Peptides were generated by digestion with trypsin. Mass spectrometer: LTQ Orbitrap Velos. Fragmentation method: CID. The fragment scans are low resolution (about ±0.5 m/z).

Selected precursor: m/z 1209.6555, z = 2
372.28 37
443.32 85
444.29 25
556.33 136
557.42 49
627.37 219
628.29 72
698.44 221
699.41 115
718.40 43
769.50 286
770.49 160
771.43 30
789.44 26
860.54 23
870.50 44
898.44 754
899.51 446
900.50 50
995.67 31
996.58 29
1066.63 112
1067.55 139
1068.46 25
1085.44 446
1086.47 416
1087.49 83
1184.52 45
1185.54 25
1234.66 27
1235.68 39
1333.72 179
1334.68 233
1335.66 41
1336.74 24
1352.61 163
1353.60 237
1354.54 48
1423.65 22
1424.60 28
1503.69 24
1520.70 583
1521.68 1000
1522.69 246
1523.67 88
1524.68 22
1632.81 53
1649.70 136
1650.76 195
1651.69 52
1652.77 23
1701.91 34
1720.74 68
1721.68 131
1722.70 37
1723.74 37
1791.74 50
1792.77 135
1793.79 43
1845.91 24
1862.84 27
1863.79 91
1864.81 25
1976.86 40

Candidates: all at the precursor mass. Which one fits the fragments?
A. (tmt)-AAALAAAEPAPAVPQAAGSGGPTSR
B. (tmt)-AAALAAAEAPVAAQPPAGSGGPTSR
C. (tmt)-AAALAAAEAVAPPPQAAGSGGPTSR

Choice A ((tmt)-AAALAAAEPAPAVPQAAGSGGPTSR).

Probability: 99%
Assignments: 718.40 y8, 789.44 y9, 860.54 y10, 1085.44 y12, 1184.52 y13, 1352.61 y15, 1423.65 y16, 1520.70 y17, 1649.70 y18, 1720.74 y19, 1791.74 y20, 1862.84 y21, 372.28 b2, 443.32 b3, 556.33 b4, 627.37 b5, 698.44 b6, 769.50 b7, 898.44 b8, 995.67 b9, 1066.63 b10, 1234.66 b12, 1333.72 b13, 1067.55 y12-H2O, 1334.68 y15-H2O, 1503.69 y17-NH3, 1632.81 y18-NH3, 1845.91 y21-NH3, 870.50 a8, 444.29 b3 iso1, 557.42 b4 iso1, 699.41 b6 iso1, 770.49 b7 iso1, 899.51 b8 iso1, 1185.54 y13 iso1